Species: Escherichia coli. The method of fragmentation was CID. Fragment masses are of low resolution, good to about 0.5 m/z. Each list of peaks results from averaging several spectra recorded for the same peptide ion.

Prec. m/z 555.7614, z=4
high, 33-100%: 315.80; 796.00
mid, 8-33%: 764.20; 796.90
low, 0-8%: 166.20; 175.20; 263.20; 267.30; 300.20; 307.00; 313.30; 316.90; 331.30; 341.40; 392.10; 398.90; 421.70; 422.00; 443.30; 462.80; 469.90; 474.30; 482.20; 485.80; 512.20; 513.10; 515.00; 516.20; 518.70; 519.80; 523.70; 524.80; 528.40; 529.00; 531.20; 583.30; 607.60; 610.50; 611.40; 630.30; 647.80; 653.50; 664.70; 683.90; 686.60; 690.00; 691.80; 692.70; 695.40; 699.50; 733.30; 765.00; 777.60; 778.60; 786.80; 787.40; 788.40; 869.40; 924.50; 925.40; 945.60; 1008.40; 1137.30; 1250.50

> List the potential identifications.
M(ox)DEFKPEDELKPDPSDRR
Certainty: very high

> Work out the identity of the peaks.
- y2 2+, 166.20
- y5 2+, 315.80
- y2, 331.30
- y7 2+, 421.70
- y8 2+, 485.80
- y13 3+, 518.70
- y15 3+, 610.50
- y16 3+, 653.50
- y17 3+, 691.80
- b6, 764.20
- y13 2+, 777.60
- b13-H2O 2+, 786.80
- b13 2+, 796.00
- b16 2+, 945.60
- b10, 1250.50

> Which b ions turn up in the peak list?
b6, b10, b13 and b16.

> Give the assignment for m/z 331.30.
The identity of the m/z 331.30 peak is y2: the last 2 residues (RR), charge 1+.

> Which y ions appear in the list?
y2, y5, y7, y8, y13, y15, y16 and y17.